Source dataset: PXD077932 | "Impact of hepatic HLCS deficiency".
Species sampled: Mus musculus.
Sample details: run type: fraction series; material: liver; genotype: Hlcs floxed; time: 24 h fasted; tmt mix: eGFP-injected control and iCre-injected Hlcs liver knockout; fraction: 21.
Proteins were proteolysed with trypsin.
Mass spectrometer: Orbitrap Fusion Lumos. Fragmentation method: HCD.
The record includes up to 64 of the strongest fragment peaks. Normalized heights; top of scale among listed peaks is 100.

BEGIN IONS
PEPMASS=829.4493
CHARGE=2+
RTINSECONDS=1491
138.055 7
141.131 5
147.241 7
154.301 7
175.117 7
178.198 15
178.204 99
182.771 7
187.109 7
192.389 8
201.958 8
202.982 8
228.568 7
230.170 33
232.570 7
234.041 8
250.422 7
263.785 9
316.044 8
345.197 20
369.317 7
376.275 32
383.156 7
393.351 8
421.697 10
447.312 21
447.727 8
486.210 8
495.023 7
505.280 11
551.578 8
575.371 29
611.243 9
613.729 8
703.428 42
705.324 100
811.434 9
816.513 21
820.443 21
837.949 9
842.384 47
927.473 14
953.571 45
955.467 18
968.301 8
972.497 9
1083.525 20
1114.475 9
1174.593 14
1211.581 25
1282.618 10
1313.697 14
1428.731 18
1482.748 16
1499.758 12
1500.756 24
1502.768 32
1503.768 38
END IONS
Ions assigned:
  376.275 y_1 +K(tmt)
  447.312 y_2 +A
  575.371 y_3 +Q
  703.428 y_4 +Q
  816.513 y_5 +I
  953.571 y_6 +H
  1313.697 y_10
  345.197 b_1 +(tmt)-D
  705.324 b_5
  842.384 b_6 +H
  421.697 b_6++
  955.467 b_7 +I
  1083.525 b_8 +Q
  1211.581 b_9 +Q
  1282.618 b_10 +A
  505.280 a_3
  927.473 a_7
  820.443 precursor-H2O++
  230.170 intact tag
Top candidate: (tmt)-DSTGDHIQQAK(tmt) (0.99)
PTMs: a TMT 6/10/11-plex tag on the N-terminus and a TMT 6/10/11-plex tag on K11
Calculated monoisotopic mass: 1656.8837 Da
Backbone bonds with an ion: 7 of 10
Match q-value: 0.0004
Protein: V-set and immunoglobulin domain containing 4 (Vsig4, F6TUL9)
Position in protein: 71-81
Organism: Mus musculus
Neutral mass: 1656.884 Da